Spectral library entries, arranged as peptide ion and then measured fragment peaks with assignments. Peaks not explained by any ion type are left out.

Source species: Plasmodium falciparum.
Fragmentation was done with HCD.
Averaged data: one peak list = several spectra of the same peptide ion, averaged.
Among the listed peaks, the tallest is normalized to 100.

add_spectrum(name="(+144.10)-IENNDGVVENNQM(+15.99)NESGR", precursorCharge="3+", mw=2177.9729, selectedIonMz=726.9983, mz=[787.375,886.444,145.108,319.174,730.354,562.262,709.296,858.450,232.142,615.325,175.120,645.297,1001.444,1130.488,102.055,501.282,773.361,387.238,258.194,448.218,216.099,985.516,770.349,1194.486,1065.443,1229.555,869.420,951.396], int=[100,61,35,31,29,26,19,19,18,17,17,17,16,15,14,13,13,12,11,11,11,10,9,9,9,8,8,8], label=["b(6)+","b(7)+","tag ion","y(3)+","b(5)+","y(5)+","y(6)+","a(7)+","y(2)+","b(4)+","y(1)+","y(6)-CH4SO+","y(9)-CH4SO+","y(10)-CH4SO+","immonium E","b(3)+","y(7)-CH4SO+","b(2)+","b(1)+","y(4)+","y(4)-NH3++","b(8)+","b(6)-NH3+","y(10)+","y(9)+","y(11)-CH4SO+","b(7)-NH3+","y(8)+"])
Chance of being right: 99%

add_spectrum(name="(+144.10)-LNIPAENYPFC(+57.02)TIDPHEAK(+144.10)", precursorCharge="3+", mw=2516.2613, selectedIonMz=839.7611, mz=[725.409,485.322,372.237,291.216,457.327,136.076,362.253,491.296,110.072,235.120,896.499,628.356,145.109,314.681,412.184,473.286,217.134,363.208,653.413,245.129,575.247,782.456,298.141,169.098,258.194,1059.562,734.320,405.159,1458.724,141.102,133.044,707.399,228.135,364.163,244.093,1054.568,230.198,953.520,729.863,435.200,607.803,200.140,490.198,226.083,267.109,207.124], int=[100,71,49,40,40,38,37,27,27,23,18,18,16,14,14,14,13,13,10,10,10,10,9,9,9,8,6,6,5,5,5,5,5,4,4,4,4,4,4,4,3,3,3,3,3,3], label=["y(5)+","b(3)+","b(2)+","y(1)+","a(3)+","immonium Y","y(2)+","y(3)+","immonium H","int. PH","b(7)+","y(4)+","tag ion","y(4)++","int. PAEN","y(3)-H2O+","int. PF-CO","y(5)++","b(5)+","int. PF","int. PAENY","b(6)+","int. PAE","int. PA","b(1)+","b(8)+","int. PFC(+57.02)TID","int. PFC(+57.02)","y(11)+","int. PA-CO","immonium C(cam)","y(5)-H2O+","int. NI","int. PHE","int. EN","y(8)+","a(1)+","y(7)+","y(11)++","int. PHEA","y(9)++","int. NI-CO","int. C(+57.02)TID","int. EN-H2O","int. HE","int. PH-CO"])
Chance of being right: 99%